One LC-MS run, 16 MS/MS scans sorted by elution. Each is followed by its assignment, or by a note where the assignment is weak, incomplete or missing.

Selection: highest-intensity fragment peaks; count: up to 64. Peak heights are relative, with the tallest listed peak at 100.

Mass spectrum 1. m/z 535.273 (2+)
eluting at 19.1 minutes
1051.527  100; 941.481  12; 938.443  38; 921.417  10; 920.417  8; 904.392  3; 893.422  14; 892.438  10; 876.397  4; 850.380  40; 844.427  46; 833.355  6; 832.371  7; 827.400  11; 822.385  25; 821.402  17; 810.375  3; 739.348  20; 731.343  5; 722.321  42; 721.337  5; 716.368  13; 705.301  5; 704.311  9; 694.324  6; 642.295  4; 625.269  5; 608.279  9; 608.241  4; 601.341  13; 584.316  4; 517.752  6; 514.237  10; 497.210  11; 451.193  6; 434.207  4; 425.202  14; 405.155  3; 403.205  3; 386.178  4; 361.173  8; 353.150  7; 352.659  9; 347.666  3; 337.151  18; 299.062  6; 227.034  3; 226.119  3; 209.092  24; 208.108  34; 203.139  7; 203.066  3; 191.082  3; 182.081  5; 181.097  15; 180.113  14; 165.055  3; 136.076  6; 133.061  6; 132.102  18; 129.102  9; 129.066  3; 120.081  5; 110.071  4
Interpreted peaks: 132.10 y(1), 203.14 y(2), 601.34 y(5), 716.37 y(6), 844.43 y(7), 941.48 y(8), 226.12 b(2), 739.35 b(6), 434.21 b(7)++, 938.44 b(8), 584.32 y(5)-NH3, 827.40 y(7)-NH3, 208.11 b(2)-H2O, 209.09 b(2)-NH3, 337.15 b(3)-NH3, 451.19 b(4)-H2O, 608.28 b(5)-NH3, 721.34 b(6)-H2O, 722.32 b(6)-NH3, 361.17 b(6)-H2O++, 850.38 b(7)-NH3, 425.20 b(7)-H2O++, 921.42 b(8)-NH3, 386.18 int(DRN), 514.24 int(QDRN)
Candidate peptides:
  QPQDRNQAL: secure

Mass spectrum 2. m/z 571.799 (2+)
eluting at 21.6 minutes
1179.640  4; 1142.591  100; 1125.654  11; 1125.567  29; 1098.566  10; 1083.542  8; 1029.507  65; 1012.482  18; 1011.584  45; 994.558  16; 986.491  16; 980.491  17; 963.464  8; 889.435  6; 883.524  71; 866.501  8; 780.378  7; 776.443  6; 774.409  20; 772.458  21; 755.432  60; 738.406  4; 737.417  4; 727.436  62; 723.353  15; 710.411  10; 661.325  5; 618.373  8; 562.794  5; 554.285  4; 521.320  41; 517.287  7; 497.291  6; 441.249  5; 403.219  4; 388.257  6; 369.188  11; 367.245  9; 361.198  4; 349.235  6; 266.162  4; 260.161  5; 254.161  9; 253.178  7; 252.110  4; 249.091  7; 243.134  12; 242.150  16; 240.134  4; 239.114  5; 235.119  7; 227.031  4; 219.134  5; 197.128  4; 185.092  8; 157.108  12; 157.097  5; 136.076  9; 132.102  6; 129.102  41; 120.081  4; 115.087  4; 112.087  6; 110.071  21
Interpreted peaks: 132.10 y(1), 219.13 y(2), 403.22 y(4), 774.41 y(8), 889.44 y(9), 986.49 y(10), 254.16 b(2), 369.19 b(3), 723.35 b(7)-NH3, 562.79 parent-H2O++, 1142.59 parent, 112.09 immonium R-NH3
Candidate peptides:
  RPDGRGTPSSL: probable
Likely interfering peptide: RPLPGPHKQL, 2+, precursor 571.84. Ions: 260.16 y(2), 367.25 b(3), 388.26 y(3), 521.32 b(5), 618.37 b(6), 755.43 b(7), 776.44 y(7), 883.52 b(8), 1011.58 b(9)

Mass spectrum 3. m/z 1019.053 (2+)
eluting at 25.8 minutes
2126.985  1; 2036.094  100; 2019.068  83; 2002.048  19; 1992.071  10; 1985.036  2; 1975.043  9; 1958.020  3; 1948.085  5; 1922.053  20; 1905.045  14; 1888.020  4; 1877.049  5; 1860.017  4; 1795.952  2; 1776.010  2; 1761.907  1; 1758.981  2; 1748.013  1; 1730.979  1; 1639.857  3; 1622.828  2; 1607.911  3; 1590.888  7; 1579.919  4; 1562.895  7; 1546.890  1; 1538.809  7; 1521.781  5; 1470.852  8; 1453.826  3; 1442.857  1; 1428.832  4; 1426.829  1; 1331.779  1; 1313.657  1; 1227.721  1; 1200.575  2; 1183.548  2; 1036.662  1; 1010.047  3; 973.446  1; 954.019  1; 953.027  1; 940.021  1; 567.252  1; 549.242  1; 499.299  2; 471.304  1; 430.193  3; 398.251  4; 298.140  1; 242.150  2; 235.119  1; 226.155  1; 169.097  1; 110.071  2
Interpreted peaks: 430.19 y(4), 567.25 y(5), 973.45 y(8), 1200.58 y(10), 1313.66 y(11), 1538.81 y(13), 1639.86 y(14), 1795.95 y(15), 242.15 b(2), 398.25 b(3), 499.30 b(4), 1227.72 b(10), 1470.85 b(12), 1607.91 b(13), 1776.01 b(15), 1905.05 b(16), 953.03 b(16)++, 549.24 y(5)-H2O, 1183.55 y(10)-NH3, 1521.78 y(13)-NH3, 1622.83 y(14)-NH3, 1453.83 b(12)-NH3, 1590.89 b(13)-NH3, 1758.98 b(15)-NH3, 1888.02 b(16)-NH3, 471.30 a(4), 1442.86 a(12), 1579.92 a(13), 1748.01 a(15), 1877.05 a(16), 1010.05 parent-H2O++, 298.14 int(PAE), 110.07 immonium H
Candidate peptides:
  IQRTPKIQVYSRHPAEN: secure

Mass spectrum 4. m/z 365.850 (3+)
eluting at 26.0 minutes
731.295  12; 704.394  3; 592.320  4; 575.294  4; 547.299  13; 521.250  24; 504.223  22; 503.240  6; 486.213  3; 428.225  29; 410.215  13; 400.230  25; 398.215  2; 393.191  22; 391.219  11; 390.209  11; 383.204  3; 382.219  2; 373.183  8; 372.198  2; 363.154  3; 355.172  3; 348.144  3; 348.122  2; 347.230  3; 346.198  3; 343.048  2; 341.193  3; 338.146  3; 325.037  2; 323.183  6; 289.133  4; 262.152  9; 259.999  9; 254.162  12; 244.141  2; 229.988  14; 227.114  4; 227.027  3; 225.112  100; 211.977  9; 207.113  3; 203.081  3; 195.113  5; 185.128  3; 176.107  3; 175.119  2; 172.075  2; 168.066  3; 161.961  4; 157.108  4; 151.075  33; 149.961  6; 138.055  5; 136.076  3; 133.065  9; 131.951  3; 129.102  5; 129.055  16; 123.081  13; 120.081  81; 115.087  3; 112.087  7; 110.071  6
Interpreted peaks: 393.19 y(3), 521.25 y(4), 254.16 b(2), 341.19 b(3), 428.23 b(4), 575.29 b(5), 289.13 y(2)-NH3, 503.24 y(4)-H2O, 504.22 y(4)-NH3, 323.18 b(3)-H2O, 410.22 b(4)-H2O, 400.23 a(4), 547.30 a(5), 372.20 int(QSR), 112.09 immonium R-NH3, 120.08 immonium F
Candidate peptides:
  RPSSFQSRM: secure

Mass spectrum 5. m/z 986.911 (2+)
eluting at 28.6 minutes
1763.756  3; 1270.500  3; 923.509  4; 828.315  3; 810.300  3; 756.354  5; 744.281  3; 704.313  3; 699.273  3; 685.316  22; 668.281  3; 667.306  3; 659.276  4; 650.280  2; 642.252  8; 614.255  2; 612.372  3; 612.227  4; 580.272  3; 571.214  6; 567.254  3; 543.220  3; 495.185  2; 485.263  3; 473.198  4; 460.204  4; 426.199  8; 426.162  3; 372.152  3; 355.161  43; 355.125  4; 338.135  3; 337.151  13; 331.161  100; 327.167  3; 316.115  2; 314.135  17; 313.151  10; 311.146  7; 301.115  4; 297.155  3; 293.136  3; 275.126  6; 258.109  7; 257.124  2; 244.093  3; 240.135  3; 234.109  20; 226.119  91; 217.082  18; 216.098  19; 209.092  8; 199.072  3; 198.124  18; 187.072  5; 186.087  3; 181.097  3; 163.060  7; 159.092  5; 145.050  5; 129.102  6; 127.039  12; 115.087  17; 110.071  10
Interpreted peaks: 234.11 y(2), 331.16 y(3), 460.20 y(4), 685.32 y(6), 756.35 y(7), 659.28 b(6), 216.10 y(2)-H2O, 217.08 y(2)-NH3, 313.15 y(3)-H2O, 314.14 y(3)-NH3, 667.31 y(6)-H2O, 571.21 b(5)-NH3, 642.25 b(6)-NH3, 699.27 b(7)-NH3, 828.32 b(8)-NH3, 1270.50 b(13)-H2O, 186.09 int(NA), 187.07 int(AD), 198.12 int(PQ-CO), 226.12 int(PQ), 244.09 int(EGG), 258.11 int(QE), 297.16 int(APQ), 301.12 int(ADN), 316.12 int(GEE), 337.15 int(PQE-H2O), 355.16 int(PQE), 372.15 int(ADNA), 426.20 int(EAPQ), 580.27 int(PQEPQ), 159.09 immonium W
Candidate peptides:
  WTADNAGEEGGEAPQEPQS: probable

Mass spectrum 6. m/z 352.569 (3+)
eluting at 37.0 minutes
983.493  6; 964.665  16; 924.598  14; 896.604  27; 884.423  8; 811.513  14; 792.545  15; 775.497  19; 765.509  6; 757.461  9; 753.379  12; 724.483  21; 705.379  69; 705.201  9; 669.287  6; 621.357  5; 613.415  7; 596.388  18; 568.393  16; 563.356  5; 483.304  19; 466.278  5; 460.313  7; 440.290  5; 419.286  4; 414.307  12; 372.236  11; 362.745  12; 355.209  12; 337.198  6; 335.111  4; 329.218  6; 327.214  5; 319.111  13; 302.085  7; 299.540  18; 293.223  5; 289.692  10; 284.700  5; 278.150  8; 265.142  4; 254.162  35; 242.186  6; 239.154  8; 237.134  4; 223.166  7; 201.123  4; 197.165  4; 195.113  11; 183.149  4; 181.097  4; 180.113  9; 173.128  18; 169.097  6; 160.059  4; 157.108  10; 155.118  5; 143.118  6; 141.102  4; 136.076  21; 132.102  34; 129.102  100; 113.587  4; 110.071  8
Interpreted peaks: 132.10 y(1), 460.31 y(4), 254.16 b(2), 355.21 b(3), 483.30 b(4), 596.39 b(5), 724.48 b(6), 362.75 b(6)++, 811.51 b(7), 924.60 b(8), 237.13 b(2)-NH3, 337.20 b(3)-H2O, 466.28 b(4)-NH3, 289.69 b(5)-H2O++, 327.21 a(3), 568.39 a(5), 896.60 a(8), 329.22 int(LKS), 440.29 int(PTKL)
Candidate peptides:
  RPTKLKSLI: favoured
  RPTKLKSLL: outside chance
The I/L forms fit the peaks equally well.

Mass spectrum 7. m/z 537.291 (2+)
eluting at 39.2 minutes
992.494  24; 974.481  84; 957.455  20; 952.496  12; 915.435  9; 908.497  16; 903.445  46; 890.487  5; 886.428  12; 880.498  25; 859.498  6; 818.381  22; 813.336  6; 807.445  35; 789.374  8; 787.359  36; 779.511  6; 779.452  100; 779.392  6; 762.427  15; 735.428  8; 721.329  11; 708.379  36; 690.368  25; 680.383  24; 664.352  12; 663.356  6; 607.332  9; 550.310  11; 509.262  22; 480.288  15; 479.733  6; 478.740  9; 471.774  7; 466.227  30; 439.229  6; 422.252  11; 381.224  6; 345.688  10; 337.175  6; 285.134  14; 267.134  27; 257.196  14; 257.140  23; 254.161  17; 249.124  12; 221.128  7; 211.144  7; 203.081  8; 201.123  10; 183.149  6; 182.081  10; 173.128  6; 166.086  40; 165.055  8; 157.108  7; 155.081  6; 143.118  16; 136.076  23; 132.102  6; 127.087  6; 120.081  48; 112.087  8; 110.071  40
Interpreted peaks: 166.09 y(1), 267.13 y(2), 254.16 b(2), 422.25 b(4), 550.31 b(5), 607.33 b(6), 708.38 b(7), 807.45 b(8), 908.50 b(9), 249.12 y(2)-H2O, 690.37 b(7)-H2O, 345.69 b(7)-H2O++, 890.49 b(9)-H2O, 680.38 a(7), 779.45 a(8), 880.50 a(9), 112.09 immonium R-NH3, 120.08 immonium F
Candidate peptides:
  RPPAQGTVTF: secure

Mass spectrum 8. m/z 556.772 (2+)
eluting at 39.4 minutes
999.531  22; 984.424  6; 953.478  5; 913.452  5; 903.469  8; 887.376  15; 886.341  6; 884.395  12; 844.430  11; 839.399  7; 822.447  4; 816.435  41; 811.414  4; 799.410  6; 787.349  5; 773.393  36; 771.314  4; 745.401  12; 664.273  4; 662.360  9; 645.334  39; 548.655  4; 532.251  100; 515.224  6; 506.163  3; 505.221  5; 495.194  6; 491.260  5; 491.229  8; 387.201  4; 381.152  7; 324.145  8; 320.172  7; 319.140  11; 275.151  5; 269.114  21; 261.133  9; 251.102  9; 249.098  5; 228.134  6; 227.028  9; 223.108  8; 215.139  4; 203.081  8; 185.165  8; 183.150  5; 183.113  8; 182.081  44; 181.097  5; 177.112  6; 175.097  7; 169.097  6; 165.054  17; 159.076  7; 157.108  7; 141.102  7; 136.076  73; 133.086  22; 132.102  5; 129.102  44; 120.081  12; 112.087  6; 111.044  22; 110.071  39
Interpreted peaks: 182.08 y(1), 269.11 y(2), 320.17 b(2), 532.25 b(4), 645.33 b(5), 773.39 b(6), 387.20 b(6)++, 844.43 b(7), 251.10 y(2)-H2O, 515.22 b(4)-NH3, 913.45 b(8)-H2O, 745.40 a(6), 816.44 a(7), 159.08 int(AS), 112.09 immonium R-NH3, 136.08 immonium Y
Candidate peptides:
  RYPDIQASY: secure

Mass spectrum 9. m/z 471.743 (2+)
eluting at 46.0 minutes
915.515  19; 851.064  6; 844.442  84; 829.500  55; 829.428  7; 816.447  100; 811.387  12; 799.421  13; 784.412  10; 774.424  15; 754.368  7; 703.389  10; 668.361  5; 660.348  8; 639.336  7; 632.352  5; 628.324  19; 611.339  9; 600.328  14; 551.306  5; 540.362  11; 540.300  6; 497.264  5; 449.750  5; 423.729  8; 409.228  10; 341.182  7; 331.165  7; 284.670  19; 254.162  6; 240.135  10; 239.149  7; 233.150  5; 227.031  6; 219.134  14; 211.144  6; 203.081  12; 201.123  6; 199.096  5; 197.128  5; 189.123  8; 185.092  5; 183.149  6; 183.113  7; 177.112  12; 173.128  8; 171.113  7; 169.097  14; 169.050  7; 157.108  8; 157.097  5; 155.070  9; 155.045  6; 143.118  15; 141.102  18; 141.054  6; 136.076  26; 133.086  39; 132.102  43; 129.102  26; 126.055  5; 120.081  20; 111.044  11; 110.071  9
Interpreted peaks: 132.10 y(1), 189.12 y(2), 254.16 b(2), 497.26 b(4), 639.34 b(6), 754.37 b(7), 811.39 b(8), 171.11 y(2)-H2O, 611.34 a(6)
Candidate peptides:
  RPWGAADGL: probable
Likely interfering peptide: APAAWLRSA, 2+, precursor 471.76. Ions: 169.10 b(2), 240.14 b(3), 632.35 y(5), 703.39 y(6), 774.42 y(7)

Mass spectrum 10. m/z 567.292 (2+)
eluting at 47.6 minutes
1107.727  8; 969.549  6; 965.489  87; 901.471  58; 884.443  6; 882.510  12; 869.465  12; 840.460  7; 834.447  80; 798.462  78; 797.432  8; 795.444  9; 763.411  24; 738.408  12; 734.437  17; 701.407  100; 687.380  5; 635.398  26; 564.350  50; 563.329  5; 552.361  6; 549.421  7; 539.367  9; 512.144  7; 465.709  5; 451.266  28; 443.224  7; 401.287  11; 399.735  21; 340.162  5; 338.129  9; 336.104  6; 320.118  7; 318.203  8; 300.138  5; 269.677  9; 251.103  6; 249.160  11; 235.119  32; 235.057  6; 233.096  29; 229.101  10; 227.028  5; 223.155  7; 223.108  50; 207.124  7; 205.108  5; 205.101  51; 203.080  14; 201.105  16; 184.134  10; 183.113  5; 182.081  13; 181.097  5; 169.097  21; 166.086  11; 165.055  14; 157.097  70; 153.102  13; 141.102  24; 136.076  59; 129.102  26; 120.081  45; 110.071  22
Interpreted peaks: 166.09 y(1), 563.33 y(5), 763.41 y(7), 834.45 y(8), 965.49 y(9), 169.10 b(2), 300.14 b(3), 141.10 a(2), 120.08 immonium F
Candidate peptides:
  APMAAERAVAF: secure
Likely interfering peptide: TMCPHILRY, 2+, precursor 567.28. Ions: 182.08 y(1), 233.10 b(2), 336.10 b(3), 451.27 y(3), 564.35 y(4), 701.41 y(5), 798.46 y(6), 901.47 y(7)

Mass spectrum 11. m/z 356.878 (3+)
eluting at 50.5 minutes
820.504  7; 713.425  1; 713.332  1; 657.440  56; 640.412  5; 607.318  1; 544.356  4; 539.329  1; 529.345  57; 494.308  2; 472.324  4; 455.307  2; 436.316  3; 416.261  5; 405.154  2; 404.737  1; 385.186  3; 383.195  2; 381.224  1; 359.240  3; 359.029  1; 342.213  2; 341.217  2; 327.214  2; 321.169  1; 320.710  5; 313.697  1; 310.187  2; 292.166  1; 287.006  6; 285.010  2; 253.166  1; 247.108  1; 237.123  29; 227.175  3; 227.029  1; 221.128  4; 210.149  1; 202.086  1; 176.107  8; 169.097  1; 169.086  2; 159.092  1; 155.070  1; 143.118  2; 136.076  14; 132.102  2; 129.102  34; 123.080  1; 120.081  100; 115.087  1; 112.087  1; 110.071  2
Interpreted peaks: 132.10 y(1), 359.24 y(3), 472.32 y(4), 529.35 y(5), 657.44 y(6), 820.50 y(7), 342.21 y(3)-NH3, 640.41 y(6)-NH3, 320.71 y(6)-NH3++, 221.13 a(2), 292.17 int(YK), 327.21 int(GLR), 455.31 int(KGLR), 112.09 immonium R-NH3, 120.08 immonium F, 136.08 immonium Y
Candidate peptides:
  FTYKGLRAL: secure

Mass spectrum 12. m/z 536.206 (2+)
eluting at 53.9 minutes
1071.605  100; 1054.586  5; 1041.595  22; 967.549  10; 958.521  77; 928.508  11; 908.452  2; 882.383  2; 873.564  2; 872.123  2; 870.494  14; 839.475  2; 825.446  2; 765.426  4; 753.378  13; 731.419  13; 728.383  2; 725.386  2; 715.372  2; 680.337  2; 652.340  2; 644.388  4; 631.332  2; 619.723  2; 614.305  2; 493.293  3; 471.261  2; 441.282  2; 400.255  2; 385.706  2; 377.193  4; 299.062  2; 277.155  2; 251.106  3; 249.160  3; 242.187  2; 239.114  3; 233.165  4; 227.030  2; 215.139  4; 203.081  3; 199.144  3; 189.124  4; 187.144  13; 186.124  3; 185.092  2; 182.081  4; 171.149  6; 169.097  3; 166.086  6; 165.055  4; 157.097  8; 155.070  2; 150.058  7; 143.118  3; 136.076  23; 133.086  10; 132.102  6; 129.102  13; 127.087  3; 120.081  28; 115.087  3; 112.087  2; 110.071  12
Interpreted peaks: 150.06 y(1), 251.11 y(2), 239.11 b(2), 110.07 immonium H, 120.08 immonium F
Candidate peptides:
  HTNSMCFTM: favoured

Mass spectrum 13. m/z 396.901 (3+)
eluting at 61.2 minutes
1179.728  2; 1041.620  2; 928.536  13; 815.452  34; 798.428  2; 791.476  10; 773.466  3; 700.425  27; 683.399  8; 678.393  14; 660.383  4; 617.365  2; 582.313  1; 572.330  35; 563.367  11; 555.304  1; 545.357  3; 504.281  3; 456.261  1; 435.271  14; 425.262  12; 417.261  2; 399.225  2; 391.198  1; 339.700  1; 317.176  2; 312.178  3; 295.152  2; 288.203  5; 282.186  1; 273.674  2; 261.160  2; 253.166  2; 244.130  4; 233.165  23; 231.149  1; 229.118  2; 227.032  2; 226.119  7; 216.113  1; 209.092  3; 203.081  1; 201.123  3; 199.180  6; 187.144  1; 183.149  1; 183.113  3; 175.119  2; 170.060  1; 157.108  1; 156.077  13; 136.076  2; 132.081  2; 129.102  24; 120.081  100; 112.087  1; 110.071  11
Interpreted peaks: 156.08 y(1), 312.18 y(2), 425.26 y(3), 572.33 y(4), 700.43 y(5), 815.45 y(6), 928.54 y(7), 1041.62 y(8), 261.16 b(2), 617.37 b(5), 295.15 y(2)-NH3, 555.30 y(4)-NH3, 683.40 y(5)-NH3, 798.43 y(6)-NH3, 399.23 y(6)-H2O++, 456.26 y(7)-NH3++, 233.17 a(2), 201.12 int(LD-CO), 229.12 int(LD), 244.13 int(DK), 391.20 int(DKF), 417.26 int(FLR), 504.28 int(LDKF), 545.36 int(KFLR), 110.07 immonium H, 112.09 immonium R-NH3, 120.08 immonium F
Candidate peptides:
  FILDKFLRH: secure

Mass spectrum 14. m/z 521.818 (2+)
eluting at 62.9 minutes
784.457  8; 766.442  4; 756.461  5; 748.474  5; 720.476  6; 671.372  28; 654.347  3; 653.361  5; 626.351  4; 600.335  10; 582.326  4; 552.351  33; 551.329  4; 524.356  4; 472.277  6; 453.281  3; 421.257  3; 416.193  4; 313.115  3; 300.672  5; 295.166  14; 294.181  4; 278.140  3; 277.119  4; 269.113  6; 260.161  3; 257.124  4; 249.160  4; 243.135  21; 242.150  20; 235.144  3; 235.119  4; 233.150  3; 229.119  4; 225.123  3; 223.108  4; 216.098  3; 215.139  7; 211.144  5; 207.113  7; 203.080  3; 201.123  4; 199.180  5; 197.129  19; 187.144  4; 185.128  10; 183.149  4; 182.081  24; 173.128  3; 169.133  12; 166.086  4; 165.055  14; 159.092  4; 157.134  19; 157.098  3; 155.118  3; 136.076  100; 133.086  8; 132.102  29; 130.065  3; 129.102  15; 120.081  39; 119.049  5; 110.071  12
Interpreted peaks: 132.10 y(1), 295.17 y(2), 453.28 b(4), 552.35 b(5), 748.47 b(7), 524.36 a(5), 720.48 a(7), 294.18 int(PVP), 136.08 immonium Y
Candidate peptides:
  KNLPVPVYL: probable

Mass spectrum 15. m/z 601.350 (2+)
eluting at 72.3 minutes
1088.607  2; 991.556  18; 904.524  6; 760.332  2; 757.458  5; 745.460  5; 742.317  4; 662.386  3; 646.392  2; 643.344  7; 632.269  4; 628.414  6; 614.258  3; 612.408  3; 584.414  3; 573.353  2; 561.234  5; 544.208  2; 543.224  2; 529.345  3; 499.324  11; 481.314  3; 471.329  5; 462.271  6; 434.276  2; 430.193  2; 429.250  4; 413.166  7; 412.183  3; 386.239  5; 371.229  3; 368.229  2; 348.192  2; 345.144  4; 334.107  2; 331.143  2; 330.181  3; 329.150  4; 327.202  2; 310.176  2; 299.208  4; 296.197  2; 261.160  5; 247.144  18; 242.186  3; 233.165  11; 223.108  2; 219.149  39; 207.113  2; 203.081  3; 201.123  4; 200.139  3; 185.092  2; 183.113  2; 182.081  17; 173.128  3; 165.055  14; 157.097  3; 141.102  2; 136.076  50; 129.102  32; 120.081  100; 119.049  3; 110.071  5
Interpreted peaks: 529.35 y(5), 628.41 y(6), 757.46 y(7), 904.52 y(8), 991.56 y(9), 1088.61 y(10), 120.08 immonium F
Candidate peptides:
  LPSFEVGIRAL: secure

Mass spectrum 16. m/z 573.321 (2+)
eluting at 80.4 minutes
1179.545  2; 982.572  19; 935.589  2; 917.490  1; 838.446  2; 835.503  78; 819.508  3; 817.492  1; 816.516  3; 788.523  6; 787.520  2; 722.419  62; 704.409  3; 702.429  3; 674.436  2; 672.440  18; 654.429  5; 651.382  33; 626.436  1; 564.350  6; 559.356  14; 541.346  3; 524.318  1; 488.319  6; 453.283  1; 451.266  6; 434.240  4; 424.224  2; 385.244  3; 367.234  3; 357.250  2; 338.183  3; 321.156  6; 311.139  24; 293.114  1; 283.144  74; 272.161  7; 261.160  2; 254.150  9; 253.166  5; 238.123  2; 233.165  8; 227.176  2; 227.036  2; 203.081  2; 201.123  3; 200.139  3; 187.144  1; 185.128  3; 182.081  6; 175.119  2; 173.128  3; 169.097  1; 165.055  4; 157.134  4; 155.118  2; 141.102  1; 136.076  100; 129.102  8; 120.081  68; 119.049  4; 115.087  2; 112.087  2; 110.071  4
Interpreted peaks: 182.08 y(1), 338.18 y(2), 451.27 y(3), 564.35 y(4), 651.38 y(5), 722.42 y(6), 835.50 y(7), 982.57 y(8), 311.14 b(2), 424.22 b(3), 321.16 y(2)-NH3, 434.24 y(3)-NH3, 704.41 y(6)-H2O, 817.49 y(7)-H2O, 283.14 a(2), 157.13 int(LA-CO), 173.13 int(SI-CO), 185.13 int(LA), 201.12 int(SI), 227.18 int(IL), 233.17 int(FL-CO), 254.15 int(LAS-H2O), 261.16 int(FL), 272.16 int(LAS), 385.24 int(LASI), 112.09 immonium R-NH3, 120.08 immonium F, 136.08 immonium Y
Candidate peptides:
  YFLASILRY: secure

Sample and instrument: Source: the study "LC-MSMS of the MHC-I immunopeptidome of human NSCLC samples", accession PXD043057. The sample material stems from Homo sapiens. No protease step here; the peptides were measured undigested. Data were collected on orbitrap.